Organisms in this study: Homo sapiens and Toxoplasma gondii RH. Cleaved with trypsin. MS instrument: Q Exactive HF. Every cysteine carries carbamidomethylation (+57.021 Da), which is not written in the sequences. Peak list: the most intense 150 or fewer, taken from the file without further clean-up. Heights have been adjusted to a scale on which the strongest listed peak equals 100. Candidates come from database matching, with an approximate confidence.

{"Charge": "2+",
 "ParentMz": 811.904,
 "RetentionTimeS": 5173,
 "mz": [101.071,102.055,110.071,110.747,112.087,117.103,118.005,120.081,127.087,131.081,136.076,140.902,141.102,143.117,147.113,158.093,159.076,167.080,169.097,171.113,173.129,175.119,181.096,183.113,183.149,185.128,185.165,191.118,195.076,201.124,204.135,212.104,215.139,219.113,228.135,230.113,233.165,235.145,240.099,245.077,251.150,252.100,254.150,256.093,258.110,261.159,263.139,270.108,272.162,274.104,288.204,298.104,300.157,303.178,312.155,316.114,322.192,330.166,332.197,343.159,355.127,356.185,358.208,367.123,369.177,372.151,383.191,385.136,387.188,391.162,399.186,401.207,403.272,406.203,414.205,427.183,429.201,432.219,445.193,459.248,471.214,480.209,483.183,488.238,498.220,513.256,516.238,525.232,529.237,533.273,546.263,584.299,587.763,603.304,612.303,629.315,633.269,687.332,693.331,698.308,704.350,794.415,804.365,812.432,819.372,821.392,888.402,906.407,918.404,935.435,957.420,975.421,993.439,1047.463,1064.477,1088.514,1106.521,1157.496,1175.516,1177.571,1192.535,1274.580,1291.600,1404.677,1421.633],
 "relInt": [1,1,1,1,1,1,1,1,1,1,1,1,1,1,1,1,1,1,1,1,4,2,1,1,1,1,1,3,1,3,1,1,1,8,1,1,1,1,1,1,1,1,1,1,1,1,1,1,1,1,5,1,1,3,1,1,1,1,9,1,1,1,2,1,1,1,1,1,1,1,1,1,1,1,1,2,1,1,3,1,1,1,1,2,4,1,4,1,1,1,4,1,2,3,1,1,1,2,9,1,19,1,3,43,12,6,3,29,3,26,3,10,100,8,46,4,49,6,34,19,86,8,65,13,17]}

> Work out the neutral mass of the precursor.
M = (m/z − 1.00728) × 2 = 1621.793 Da.

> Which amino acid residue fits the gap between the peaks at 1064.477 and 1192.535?
The two peaks differ by 128.058; this matches glutamine (Q), residue mass 128.059.

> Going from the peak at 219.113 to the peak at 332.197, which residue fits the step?
The step is 113.084; leucine or isoleucine (L/I) has residue mass 113.084 and matches it.

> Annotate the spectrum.
101.071 [Q immonium]; 102.055 [E immonium]; 112.087 [R-NH3 immonium]; 120.081 [F immonium]; 158.093 [y1-NH3]; 175.119 [y1]; 191.118 [a2]; 219.113 [b2]; 228.135 [int. VQ]; 230.113 [int. QE-CO]; 233.165 [int. FL-CO]; 240.099 [int. QE-H2O]; 258.110 [int. QE]; 261.159 [int. FL]; 303.178 [y2]; 332.197 [b3]; 372.151 [int. QEN]; 391.162 [int. FNE]; 432.219 [y3]; 529.237 [y4-NH3]; 546.263 [y4]; 587.763 [y9-H2O^2+]; 693.331 [y5]; 804.365 [y6-NH3]; 821.392 [y6]; 918.404 [y7-NH3]; 935.435 [y7]; 1064.477 [y8]; 1175.516 [y9-NH3]; 1192.535 [y9]; 1274.580 [y10-NH3]; 1291.600 [y10]; 1404.677 [y11]

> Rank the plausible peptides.
AFLVQENQFNEQR (confidence 99%)
Likely also present: SLEDALSSDTSGHFR (2+, m/z 811.38): 201.124 [b2]; 330.166 [b3]; 445.193 [b4]; 459.248 [y3]; 603.304 [y5]; 629.315 [b6]; 704.350 [y6]; 819.372 [y7]; 906.407 [y8]; 993.439 [y9]; 1106.521 [y10]; 1421.633 [y13]